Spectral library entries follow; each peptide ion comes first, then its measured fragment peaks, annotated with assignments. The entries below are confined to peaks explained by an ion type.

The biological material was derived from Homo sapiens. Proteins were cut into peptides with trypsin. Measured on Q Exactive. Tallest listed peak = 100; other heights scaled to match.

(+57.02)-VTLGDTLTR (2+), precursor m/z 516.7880
1. (129.100 100) (a1)
2. (175.119 15) (y1)
3. (230.150 28) (a2)
4. (490.298 17) (y4)
5. (662.347 26) (y6)
6. (775.429 42) (y7)
7. (876.478 22) (y8)
Chance of being right: 85%